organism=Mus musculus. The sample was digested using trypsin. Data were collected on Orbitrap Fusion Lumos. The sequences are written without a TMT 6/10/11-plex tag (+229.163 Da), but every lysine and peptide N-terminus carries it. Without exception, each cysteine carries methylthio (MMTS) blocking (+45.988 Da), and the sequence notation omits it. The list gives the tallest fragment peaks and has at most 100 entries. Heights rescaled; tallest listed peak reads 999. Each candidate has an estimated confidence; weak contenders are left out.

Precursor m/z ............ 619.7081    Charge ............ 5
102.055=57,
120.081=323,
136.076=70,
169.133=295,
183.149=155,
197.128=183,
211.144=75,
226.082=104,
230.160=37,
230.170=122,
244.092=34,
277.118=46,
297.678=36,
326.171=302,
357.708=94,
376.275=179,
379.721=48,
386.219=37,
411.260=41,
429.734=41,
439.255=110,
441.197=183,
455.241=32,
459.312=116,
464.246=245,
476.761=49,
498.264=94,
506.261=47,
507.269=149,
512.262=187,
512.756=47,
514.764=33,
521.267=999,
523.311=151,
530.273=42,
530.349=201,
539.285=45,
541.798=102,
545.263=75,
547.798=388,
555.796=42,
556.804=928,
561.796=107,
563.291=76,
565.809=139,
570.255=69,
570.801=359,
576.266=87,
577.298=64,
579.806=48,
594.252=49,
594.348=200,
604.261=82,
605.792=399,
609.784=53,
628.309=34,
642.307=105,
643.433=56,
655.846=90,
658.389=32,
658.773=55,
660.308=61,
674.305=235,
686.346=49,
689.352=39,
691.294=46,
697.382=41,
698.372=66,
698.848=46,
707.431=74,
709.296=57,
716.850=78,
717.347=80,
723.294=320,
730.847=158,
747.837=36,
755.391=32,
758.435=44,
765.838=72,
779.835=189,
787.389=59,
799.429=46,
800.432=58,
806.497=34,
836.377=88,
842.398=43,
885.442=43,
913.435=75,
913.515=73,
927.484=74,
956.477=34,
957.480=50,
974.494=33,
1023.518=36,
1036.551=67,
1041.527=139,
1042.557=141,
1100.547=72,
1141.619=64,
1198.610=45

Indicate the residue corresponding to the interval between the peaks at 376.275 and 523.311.
A gap of 147.036 fits methionine (M) with oxidation, residue mass 147.035.

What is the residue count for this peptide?
Its length is 22 residues.

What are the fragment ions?
376.275,y1+
523.311,y2+
594.348,y3+
297.678,y3++
707.431,y4+
1100.547,y7+
655.846,y9++
758.435,b5+
379.721,b5++
594.252,b8++
658.773,b9++
723.294,b10++
779.835,b11++
836.377,b12++
459.312,y2-CH4SO+
530.349,y3-CH4SO+
643.433,y4-CH4SO+
806.497,y5-CH4SO+
1036.551,y7-CH4SO+
974.494,b7-H3PO4+
545.263,b8-H3PO4++
609.784,b9-H3PO4++
674.305,b10-H3PO4++
730.847,b11-H3PO4++
787.389,b12-H3PO4++
102.055,immonium E
136.076,immonium Y
230.170,intact tag

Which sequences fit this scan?
1) RSLGDM[Oxidation]S[Phospho]DEELLLPIDDYLAM[Oxidation]K	0.99

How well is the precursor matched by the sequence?
The expected m/z is 619.7084, making the error -0.5 ppm.

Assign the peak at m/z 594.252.
The ion observed at m/z 594.252 is b8++. It represents the first 8 residues (RSLGDMSD), charge 2+.

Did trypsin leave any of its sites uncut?
1 missed: after R1.

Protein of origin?
Titin (Ttn, A2ASS6), residues 33874 to 33895.